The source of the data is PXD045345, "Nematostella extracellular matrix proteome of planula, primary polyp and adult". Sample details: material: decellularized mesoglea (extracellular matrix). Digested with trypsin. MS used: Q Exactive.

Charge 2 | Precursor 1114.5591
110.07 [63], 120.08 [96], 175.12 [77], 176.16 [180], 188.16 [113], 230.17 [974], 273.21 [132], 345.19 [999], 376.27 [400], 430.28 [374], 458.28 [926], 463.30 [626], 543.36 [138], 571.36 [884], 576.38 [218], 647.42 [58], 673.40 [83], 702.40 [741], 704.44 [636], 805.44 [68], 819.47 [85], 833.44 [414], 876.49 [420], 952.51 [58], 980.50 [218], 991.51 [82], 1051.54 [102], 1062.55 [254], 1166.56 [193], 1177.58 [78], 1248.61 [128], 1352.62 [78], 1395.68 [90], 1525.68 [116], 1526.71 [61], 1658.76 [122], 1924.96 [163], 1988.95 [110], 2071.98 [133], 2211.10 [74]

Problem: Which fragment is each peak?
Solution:
376.27 y1 +K[TMT6plex]
463.30 y2 +S
576.38 y3 +I
647.42 y4 +A
704.44 y5 +G
819.47 y6 +D
876.49 y7 +G
991.51 y8 +D
1062.55 y9 +A
1177.58 y10 +D
1248.61 y11 +A
1395.68 y12 +F
1526.71 y13 +M
345.19 b1 +[TMT6plex]-D
458.28 b2 +I
571.36 b3 +I
702.40 b4 +M
833.44 b5 +M
980.50 b6 +F
1051.54 b7 +A
1166.56 b8 +D
1352.62 b10 +AD
430.28 a2
543.36 a3
805.44 a5
952.51 a6
120.08 immonium F
230.17 whole tag

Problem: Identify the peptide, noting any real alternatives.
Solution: [TMT6plex]-DIIMMFADADGDGAISK[TMT6plex]
Est. probability: 0.99

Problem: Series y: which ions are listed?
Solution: y1, y2, y3, y4, y5, y6, y7, y8, y9, y10, y11, y12 and y13.